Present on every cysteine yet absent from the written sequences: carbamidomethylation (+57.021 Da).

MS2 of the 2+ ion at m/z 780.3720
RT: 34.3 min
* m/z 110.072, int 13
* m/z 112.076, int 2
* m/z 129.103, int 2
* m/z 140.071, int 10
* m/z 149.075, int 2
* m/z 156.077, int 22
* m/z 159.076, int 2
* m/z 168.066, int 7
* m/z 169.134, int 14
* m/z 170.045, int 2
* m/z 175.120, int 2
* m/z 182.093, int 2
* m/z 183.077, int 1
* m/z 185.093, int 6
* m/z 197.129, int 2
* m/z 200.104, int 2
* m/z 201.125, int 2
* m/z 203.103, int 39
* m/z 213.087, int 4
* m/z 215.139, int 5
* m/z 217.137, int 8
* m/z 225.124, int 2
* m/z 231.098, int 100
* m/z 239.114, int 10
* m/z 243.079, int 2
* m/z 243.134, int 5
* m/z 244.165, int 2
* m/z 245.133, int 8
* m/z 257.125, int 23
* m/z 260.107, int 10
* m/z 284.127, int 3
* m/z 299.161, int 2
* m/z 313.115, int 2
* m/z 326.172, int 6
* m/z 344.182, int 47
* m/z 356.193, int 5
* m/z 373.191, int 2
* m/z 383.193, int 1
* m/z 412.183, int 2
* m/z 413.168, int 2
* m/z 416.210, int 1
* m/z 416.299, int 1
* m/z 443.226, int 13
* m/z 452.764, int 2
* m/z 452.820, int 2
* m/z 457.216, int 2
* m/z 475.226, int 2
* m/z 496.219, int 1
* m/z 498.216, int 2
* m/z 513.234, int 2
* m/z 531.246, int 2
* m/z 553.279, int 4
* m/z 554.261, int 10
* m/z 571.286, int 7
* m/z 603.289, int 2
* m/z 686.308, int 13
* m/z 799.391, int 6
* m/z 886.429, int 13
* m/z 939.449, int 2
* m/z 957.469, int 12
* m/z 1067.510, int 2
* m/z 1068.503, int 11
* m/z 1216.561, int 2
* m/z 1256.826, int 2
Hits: {"TELMQASLDQSVTH": "near certain, 99%"}
Modifications: none
Molecular formula: C64H106N18O25S
Share of listed intensity explained: 83%
From protein: Intestinal-type alkaline phosphatase (ALPI, P09923)
Precursor neutral mass: 1558.729 Da
Order not shown by the fragments: T1-E2
Ions assigned:
imm H: 110.072
y1: 156.077
int. AS: 159.076
int. QA: 200.104
int. SL: 201.125
a2: 203.103
b2-H2O: 213.087
int. EL-CO: 215.139
int. LM-CO: 217.137
int. EL-H2O: 225.124
b2: 231.098
y2-H2O: 239.114
int. EL: 243.134
int. LM: 245.133
y2: 257.125
int. MQ: 260.107
b3-H2O: 326.172
b3: 344.182
y3: 356.193
int. LMQ: 373.191
y4: 443.226
b4-H2O: 457.216
b4: 475.226
y5-H2O: 553.279
y5-NH3: 554.261
y5: 571.286
y6: 686.308
y7: 799.391
y8: 886.429
y9-H2O: 939.449
y9: 957.469
y10-H2O: 1067.510
y10-NH3: 1068.503
y11: 1216.561

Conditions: Species of origin: Homo sapiens. Tandem mass spectra were obtained by HCD.